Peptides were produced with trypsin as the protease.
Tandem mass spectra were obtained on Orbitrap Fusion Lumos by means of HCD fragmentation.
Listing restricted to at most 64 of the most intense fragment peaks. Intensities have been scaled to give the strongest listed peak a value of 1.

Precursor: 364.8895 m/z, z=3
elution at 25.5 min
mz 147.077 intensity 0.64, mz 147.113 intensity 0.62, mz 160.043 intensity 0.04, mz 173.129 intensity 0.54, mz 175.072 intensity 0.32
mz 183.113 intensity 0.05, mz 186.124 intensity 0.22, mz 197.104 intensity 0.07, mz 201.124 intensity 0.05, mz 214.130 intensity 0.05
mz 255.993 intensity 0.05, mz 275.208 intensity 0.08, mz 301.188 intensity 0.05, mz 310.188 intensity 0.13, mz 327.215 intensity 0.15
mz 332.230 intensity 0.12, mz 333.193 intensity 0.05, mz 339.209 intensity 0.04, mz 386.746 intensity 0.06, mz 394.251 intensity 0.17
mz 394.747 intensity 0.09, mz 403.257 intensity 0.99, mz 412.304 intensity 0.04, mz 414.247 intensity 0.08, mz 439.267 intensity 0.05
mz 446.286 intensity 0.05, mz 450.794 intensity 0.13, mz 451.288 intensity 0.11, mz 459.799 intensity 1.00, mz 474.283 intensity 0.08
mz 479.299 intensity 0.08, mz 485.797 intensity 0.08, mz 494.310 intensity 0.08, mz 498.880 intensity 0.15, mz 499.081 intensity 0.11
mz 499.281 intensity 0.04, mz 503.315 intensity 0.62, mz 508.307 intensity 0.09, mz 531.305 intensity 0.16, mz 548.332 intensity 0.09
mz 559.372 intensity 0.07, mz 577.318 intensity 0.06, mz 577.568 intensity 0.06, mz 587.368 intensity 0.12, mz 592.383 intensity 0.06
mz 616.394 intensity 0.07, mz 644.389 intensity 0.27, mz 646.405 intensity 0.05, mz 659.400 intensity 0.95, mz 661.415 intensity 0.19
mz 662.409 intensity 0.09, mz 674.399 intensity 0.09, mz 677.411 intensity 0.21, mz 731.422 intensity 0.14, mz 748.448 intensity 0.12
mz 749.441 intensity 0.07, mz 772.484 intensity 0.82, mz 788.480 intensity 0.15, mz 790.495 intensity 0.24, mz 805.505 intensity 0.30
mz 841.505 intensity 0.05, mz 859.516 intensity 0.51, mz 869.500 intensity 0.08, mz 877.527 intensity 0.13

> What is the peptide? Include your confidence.
1. SSIGRLFGKK: 99%

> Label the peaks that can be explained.
147.08 → a2
147.11 → y1
173.13 → internal SI-CO
175.07 → b2
183.11 → internal SI-H2O
186.12 → internal GK
201.12 → internal SI
214.13 → internal GR
275.21 → y2
327.22 → internal IGR
332.23 → y3
333.19 → internal FGK
394.75 → y7-NH3 2+
403.26 → y7 2+
414.25 → internal SIGR
451.29 → y8-NH3 2+
459.80 → y8 2+
474.28 → internal GRLF
479.30 → y4
494.31 → y9-H2O 2+
503.32 → y9 2+
592.38 → y5
788.48 → y7-NH3
805.51 → y7

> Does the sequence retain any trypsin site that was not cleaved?
No cut occurred after R5 and K9, so the count is 2.